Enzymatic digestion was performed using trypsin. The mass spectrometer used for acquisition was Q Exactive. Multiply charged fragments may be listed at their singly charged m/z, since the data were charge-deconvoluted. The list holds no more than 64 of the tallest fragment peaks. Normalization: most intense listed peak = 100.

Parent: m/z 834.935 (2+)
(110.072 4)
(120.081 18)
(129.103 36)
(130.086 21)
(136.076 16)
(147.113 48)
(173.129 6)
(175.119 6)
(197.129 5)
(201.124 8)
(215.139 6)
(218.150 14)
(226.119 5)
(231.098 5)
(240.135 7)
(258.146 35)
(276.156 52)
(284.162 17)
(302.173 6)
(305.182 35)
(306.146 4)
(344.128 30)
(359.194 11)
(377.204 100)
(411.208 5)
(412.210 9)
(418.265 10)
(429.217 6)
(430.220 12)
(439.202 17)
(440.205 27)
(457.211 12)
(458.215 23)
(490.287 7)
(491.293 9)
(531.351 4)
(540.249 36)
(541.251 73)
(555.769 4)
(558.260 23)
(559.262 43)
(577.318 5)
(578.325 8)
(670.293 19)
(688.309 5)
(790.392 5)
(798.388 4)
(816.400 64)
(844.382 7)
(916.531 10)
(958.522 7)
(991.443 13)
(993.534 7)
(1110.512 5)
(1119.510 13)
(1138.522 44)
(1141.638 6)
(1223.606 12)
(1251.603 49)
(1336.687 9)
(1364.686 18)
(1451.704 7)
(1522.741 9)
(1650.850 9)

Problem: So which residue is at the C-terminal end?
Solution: Residue: lysine (K).

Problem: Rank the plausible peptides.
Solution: GGVSEREEFFLISAK
Reliability: very strong

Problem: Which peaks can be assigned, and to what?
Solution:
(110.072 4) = ?
(120.081 18) = imm(F)
(129.103 36) = y1-H2O
(130.086 21) = y1-NH3
(136.076 16) = ?
(147.113 48) = y1
(173.129 6) = ?
(175.119 6) = ?
(197.129 5) = ?
(201.124 8) = y2-NH3
(215.139 6) = ?
(218.150 14) = y2
(226.119 5) = ?
(231.098 5) = ?
(240.135 7) = ?
(258.146 35) = ?
(276.156 52) = ?
(284.162 17) = ?
(302.173 6) = ?
(305.182 35) = y3
(306.146 4) = ?
(344.128 30) = ?
(359.194 11) = ?
(377.204 100) = ?
(411.208 5) = ?
(412.210 9) = ?
(418.265 10) = y4
(429.217 6) = ?
(430.220 12) = ?
(439.202 17) = ?
(440.205 27) = ?
(457.211 12) = ?
(458.215 23) = ?
(490.287 7) = ?
(491.293 9) = ?
(531.351 4) = y5
(540.249 36) = ?
(541.251 73) = ?
(555.769 4) = ?
(558.260 23) = ?
(559.262 43) = ?
(577.318 5) = ?
(578.325 8) = ?
(670.293 19) = ?
(688.309 5) = ?
(790.392 5) = ?
(798.388 4) = ?
(816.400 64) = ?
(844.382 7) = b8
(916.531 10) = ?
(958.522 7) = ?
(991.443 13) = b9
(993.534 7) = ?
(1110.512 5) = ?
(1119.510 13) = ?
(1138.522 44) = b10
(1141.638 6) = ?
(1223.606 12) = a11
(1251.603 49) = b11
(1336.687 9) = a12
(1364.686 18) = b12
(1451.704 7) = b13
(1522.741 9) = ?
(1650.850 9) = ?